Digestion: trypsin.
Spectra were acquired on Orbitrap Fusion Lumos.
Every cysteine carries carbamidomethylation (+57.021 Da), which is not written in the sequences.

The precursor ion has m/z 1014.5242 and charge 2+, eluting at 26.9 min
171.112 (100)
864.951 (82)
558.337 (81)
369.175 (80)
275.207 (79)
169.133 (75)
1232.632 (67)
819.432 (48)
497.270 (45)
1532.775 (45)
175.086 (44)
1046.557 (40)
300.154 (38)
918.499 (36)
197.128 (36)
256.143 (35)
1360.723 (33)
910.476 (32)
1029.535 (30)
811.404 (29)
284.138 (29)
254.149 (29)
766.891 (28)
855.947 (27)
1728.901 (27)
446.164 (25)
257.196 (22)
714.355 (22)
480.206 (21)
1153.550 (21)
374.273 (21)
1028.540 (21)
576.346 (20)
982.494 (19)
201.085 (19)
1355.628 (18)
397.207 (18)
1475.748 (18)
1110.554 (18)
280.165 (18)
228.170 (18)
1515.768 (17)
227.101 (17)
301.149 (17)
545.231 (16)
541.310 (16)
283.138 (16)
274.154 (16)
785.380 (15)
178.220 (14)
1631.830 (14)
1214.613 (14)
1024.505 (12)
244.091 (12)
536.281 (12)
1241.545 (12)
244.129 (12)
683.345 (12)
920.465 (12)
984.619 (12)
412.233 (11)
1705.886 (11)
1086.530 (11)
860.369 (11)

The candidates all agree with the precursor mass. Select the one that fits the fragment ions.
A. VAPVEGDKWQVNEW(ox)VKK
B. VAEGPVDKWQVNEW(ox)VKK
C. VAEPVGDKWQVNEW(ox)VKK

VAEPVGDKWQVNEW(ox)VKK, labeled C.

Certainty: 90%
Identified fragments: {"y2+": 275.207, "y3+": 374.273, "y4+": 576.346, "y6+": 819.432, "y7+": 918.499, "y8+": 1046.557, "y9+": 1232.632, "y10+": 1360.723, "y11+": 1475.748, "y12+": 1532.775, "y12++": 766.891, "y13+": 1631.830, "y14+": 1728.901, "y14++": 864.951, "b2+": 171.112, "b3+": 300.154, "b4+": 397.207, "b9+": 982.494, "b10+": 1110.554, "y2-H2O+": 257.196, "y4-H2O+": 558.337, "y8-H2O+": 1028.540, "y8-NH3+": 1029.535, "y14-H2O++": 855.947, "y15-H2O++": 920.465, "PV-CO internal": 169.133, "PV internal": 197.128, "AE internal": 201.085, "EP internal": 227.101, "VK internal": 228.170, "NE internal": 244.091, "DK internal": 244.129, "PVG internal": 254.149, "GDK internal": 301.149, "PVGD internal": 369.175, "NEW(ox) internal": 446.164, "PVGDK internal": 497.270, "VNEW(ox) internal": 545.231, "PVGDKW internal": 683.345}